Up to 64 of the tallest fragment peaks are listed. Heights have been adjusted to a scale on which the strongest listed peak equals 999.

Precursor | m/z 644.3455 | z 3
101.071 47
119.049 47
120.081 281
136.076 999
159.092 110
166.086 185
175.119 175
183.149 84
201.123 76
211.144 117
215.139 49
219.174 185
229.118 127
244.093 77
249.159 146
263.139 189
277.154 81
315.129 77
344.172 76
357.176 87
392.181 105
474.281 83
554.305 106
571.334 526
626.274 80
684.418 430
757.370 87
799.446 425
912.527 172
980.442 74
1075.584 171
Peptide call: LDQADTLVYIDLPLWR - 99%
Modifications: none
Backbone bonds with an ion: 10 of 15
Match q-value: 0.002
Residues whose order the peaks leave open: L1-D2, A4-L7, L14-W15
Annotation: 175.12 [y1], 474.28 [y3], 571.33 [y4], 684.42 [y5], 799.45 [y6], 912.53 [y7], 1075.58 [y8], 229.12 [b2], 357.18 [b3], 757.37 [b7], 344.17 [y2-NH3], 554.31 [y4-NH3], 626.27 [b6-H2O], 201.12 [a2], 183.15 [internal-LP-CO], 211.14 [internal-LP], 215.14 [internal-TL], 244.09 [internal-DQ], 249.16 [internal-YI-CO], 263.14 [internal-VY], 277.15 [internal-YI], 315.13 [internal-DQA], 392.18 [internal-YID], 101.07 [imm Q], 136.08 [imm Y], 159.09 [imm W]

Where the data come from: Species of origin: Synechococcus elongatus PCC 7942 = FACHB-805. Experimental condition: strain: PCC 7942; material: isolated thylakoid membranes; genotype: wild type; medium: BG11; treatment: growth light (40 µmol photons m-2 s-1); time: 14 days. Digestion enzyme: trypsin. MS used: Q Exactive.